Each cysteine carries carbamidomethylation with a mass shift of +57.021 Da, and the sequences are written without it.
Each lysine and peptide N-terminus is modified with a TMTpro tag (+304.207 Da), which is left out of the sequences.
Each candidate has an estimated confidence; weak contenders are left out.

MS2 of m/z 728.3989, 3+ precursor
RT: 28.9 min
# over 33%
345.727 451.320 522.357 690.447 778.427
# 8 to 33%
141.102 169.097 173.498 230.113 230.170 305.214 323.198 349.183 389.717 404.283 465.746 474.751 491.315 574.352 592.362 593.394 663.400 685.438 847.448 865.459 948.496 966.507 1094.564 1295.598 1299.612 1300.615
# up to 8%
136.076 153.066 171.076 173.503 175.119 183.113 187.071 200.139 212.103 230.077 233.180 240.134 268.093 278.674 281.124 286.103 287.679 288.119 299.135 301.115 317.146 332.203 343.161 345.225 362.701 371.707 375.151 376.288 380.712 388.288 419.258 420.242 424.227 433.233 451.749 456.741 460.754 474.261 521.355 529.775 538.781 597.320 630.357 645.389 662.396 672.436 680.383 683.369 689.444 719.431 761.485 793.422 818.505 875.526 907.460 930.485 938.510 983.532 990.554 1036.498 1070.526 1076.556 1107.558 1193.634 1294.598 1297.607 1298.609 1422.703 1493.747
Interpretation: VSTADSTQVDGGAPAAK
Confidence: near certain, 99%
Competing matches: none in contention
Modified residues: only the fixed ones
Elemental formula: C80[13C]14H157N21[15N]4O33
Theoretical neutral mass: 2182.1727 Da
Backbone bonds with an ion: 16 of 16
Organism: Rattus norvegicus
Order not fixed by the main ion series: none
Matched peaks:
mz,ion
451.320,y1 +K
522.357,y2 +A
593.394,y3 +A
690.447,y4 +P
345.727,y4 2+
761.485,y5 +A
818.505,y6 +G
875.526,y7 +G
990.554,y8 +D
404.283,b1 +V
491.315,b2 +S
592.362,b3 +T
663.400,b4 +A
778.427,b5 +D
865.459,b6 +S
966.507,b7 +T
1094.564,b8 +Q
1193.634,b9 +V
1422.703,b12 +DGG
1493.747,b13 +A
672.436,y4-H2O
574.352,b3-H2O
645.389,b4-H2O
847.448,b6-H2O
948.496,b7-H2O
1076.556,b8-H2O
376.288,a1
938.510,a7
141.102,int. AP-CO
169.097,int. AP
187.071,int. AD
212.103,int. TQ-H2O
230.077,int. DGG
230.113,int. TQ
240.134,int. APA
288.119,int. TAD
299.135,int. STQ-H2O
301.115,int. DGGA
317.146,int. STQ
343.161,int. QVD
375.151,int. STAD
305.214,intact tag

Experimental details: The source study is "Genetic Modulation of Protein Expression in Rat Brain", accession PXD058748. Organism(s): Rattus norvegicus. The sample: material: whole brain. Digestion of the proteins employed trypsin. MS instrument: Orbitrap Fusion | fragmentation: HCD.